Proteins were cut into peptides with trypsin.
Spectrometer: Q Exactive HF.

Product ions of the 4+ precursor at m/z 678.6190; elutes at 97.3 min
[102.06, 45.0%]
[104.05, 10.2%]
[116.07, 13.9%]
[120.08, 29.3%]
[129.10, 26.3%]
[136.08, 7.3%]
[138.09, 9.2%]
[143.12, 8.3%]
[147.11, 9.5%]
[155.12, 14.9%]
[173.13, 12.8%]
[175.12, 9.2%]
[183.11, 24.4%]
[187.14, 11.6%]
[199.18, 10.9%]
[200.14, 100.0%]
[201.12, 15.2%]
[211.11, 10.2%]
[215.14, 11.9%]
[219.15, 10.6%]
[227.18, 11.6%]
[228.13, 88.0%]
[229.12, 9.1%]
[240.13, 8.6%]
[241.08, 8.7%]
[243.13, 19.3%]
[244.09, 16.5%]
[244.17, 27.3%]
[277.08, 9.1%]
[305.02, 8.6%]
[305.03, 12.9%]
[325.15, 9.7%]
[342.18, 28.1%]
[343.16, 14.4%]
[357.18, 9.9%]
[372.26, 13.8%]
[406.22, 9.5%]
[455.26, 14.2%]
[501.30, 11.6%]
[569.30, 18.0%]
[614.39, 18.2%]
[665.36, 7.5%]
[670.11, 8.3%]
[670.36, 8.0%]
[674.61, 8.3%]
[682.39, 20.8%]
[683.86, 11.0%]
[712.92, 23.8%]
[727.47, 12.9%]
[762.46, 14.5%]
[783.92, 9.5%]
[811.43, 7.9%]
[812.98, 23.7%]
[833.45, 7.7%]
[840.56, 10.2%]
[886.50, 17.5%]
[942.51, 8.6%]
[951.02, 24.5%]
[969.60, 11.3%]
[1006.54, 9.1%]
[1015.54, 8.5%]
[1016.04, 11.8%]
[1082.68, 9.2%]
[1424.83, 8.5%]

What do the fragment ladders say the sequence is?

The precursor at m/z 678.6190 with charge 4+ has a neutral mass of 2710.447 Da.

Reading from the C-terminal end, the y series starts at water plus a proton (19.018):
y1 147.11: +128.09 = K
y2 244.17: +97.06 = P
y3 372.26: +128.09 = K
y4 501.30: +129.04 = E
y5 614.39: +113.09 = L/I
y6 727.47: +113.08 = L/I
y7 840.56: +113.09 = L/I
y8 969.60: +129.04 = E
y9 1082.68: +113.08 = L/I
y? 1424.83: +342.15 = a gap (residues unknown)
Going from the last y ion to the whole peptide (MH+): 1286.62 = a gap (residues unknown)

We read the b series from the N-terminus, starting from a proton (1.007):
b2 228.13: +227.12 = perhaps A + R, or L/I + N, or Q + V (order unknown)
b3 342.18: +114.05 = N
b4 455.26: +113.08 = L/I
b5 569.30: +114.04 = N
b6 682.39: +113.09 = L/I
b7 811.43: +129.04 = E

Across the two ladders, b 811.43 to the complement of y 1424.83: 476.20 = a gap (residues unknown)

What the steps support is [gap 227.12]NLNLE[gap 476.20][gap 342.15]LELLLEKPK; they leave the rest open. L stands for leucine or isoleucine, which have the same mass.

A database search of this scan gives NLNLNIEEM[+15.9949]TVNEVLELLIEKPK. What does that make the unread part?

The gap of 227.12 is NL, calculated 227.127.
The gap of 476.20 is EM[+15.9949]TV, calculated 476.194.
The gap of 342.15 is NEV, calculated 342.154.
Calculated mass 2710.446 Da; observed 2710.447 Da.

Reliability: 0.99
What each peak is: 200.14: a2 | 228.13: b2 | 102.06: Imm-E | 342.18: b3 | 244.17: y2 | 129.10: y1-H2O | 951.02: y16^2 | 183.11: int(TV-H2O) | 712.92: y12^2 | 812.98: y14^2 | 682.39: b6 | 243.13: int(IE) | 614.39: y5 | 569.30: b5 | 886.50: y15^2 | 244.09: int(NE) | 201.12: int(TV) | 762.46: y13^2 | 343.16: int(VNE) | 455.26: b4 | 372.26: y3 | 727.47: y6 | 173.13: int(TV-CO) | 215.14: int(IE-CO) | 1016.04: y17^2 iso1 | 227.18: int(LL) | 501.30: y4 | 969.60: y8 | 199.18: int(LL-CO) | 104.05: Imm-M | 211.11: b2-NH3 | 840.56: y7 | 357.18: int(NIE) | 325.15: b3-NH3 | 147.11: y1 | 1082.68: y9 | 229.12: int(EV) | 1006.54: y17-H2O^2 | 277.08: int(EM[+15.9949]) | 942.51: y16-NH3^2 | 1424.83: y12 | 1015.54: y17^2 | 811.43: b7 | 665.36: b6-NH3